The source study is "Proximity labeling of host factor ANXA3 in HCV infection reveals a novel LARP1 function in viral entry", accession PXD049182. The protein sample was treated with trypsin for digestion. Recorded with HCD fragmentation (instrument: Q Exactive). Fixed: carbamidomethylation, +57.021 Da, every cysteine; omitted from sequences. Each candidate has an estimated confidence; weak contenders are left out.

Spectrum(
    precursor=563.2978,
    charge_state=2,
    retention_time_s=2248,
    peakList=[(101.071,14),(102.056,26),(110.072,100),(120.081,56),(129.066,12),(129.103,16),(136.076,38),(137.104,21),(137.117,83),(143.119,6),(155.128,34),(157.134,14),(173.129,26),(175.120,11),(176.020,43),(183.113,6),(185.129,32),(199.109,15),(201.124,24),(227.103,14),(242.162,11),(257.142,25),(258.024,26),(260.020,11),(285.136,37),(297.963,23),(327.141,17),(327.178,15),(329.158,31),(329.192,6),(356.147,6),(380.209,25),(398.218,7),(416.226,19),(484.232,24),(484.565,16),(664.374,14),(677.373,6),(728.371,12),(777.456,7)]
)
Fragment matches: 155.128 is y1, 242.162 is y2, 728.371 is y6, 285.136 is b2, 398.218 is b3, 137.117 is y1-H2O, 664.374 is y6-CH4SO, 380.209 is b3-H2O, 257.142 is a2, 102.056 is immonium E, 110.072 is immonium H, 120.081 is immonium F
Ranking:
1) HFLPEM(ox)LSK(+8), probability 99%
Calculated monoisotopic mass: 1124.5780 Da
Precursor error: +2.7 ppm
Intensity explained: 46%
Cleavages seen: 4 of 8
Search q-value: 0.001
Protein match: Eukaryotic translation initiation factor 4 gamma 2 (EIF4G2, P78344)
Position in protein: 576-584
Order not shown by the fragments: H1-F2, P4-L7